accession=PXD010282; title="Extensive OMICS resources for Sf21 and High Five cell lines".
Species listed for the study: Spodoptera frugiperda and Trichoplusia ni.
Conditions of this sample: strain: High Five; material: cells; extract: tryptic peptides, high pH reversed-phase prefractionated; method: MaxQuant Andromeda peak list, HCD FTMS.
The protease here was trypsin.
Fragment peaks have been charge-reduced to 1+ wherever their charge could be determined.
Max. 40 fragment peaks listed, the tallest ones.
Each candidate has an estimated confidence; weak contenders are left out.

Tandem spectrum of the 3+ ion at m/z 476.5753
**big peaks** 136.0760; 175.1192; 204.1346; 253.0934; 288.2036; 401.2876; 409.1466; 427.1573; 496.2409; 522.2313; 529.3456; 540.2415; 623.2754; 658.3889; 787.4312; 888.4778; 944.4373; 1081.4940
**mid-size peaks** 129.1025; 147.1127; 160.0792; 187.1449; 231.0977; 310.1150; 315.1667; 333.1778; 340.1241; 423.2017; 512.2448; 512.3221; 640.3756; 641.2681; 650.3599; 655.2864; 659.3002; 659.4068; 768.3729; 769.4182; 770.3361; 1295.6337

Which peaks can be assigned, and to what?
175.1192	y1 +R
288.2036	y2 +L
401.2876	y3 +L
529.3456	y4 +Q
658.3889	y5 +E
787.4312	y6 +E
888.4778	y7 +T
253.0934	b2 +HD
340.1241	b3 +S
427.1573	b4 +S
540.2415	b5 +I
770.3361	b7 +TE
512.3221	y4-17
640.3756	y5-18
769.4182	y6-18
409.1466	b4-18
522.2313	b5-18
623.2754	b6-18
512.2448	a5
231.0977	internal-TE

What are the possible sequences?
- HDSSITEEQLLR, very high, 99%

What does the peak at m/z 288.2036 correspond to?
m/z 288.2036 is due to y2, that is, the last 2 residues (LR), charge 1+.

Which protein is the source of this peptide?
methenyltetrahydrofolate cyclohydrolase (LOC113503426, A0A7E5WKH7, Trichoplusia ni), residues 102 to 113.

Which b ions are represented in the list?
b2, b3, b4, b5 and b7.

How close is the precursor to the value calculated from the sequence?
Computed m/z 476.5757, giving -0.8 ppm error.